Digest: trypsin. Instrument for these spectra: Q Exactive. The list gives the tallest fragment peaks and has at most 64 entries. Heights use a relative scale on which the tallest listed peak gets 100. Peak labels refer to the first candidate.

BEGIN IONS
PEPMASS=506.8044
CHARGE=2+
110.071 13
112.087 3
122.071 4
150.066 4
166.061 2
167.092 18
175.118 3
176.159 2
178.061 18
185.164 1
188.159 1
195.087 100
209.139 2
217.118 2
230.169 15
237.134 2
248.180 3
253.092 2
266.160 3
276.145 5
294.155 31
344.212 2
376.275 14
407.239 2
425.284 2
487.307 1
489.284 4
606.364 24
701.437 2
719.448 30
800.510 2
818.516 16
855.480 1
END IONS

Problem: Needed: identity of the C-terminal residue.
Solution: It is lysine (K).

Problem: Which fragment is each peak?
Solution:
110.071 → H immonium
167.092 → a2
195.087 → b2
209.139 → int(HV-CO)
230.169 → intact tag
237.134 → int(HV)
266.160 → a3
276.145 → b3-H2O
294.155 → b3
376.275 → y1
407.239 → b4
487.307 → y2-H2O
606.364 → y3
701.437 → y4-H2O
719.448 → y4
800.510 → y5-H2O
818.516 → y5

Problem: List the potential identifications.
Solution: GHVLTEK[+229.1629]
Confidence in the match: fairly high
Close rivals: n/a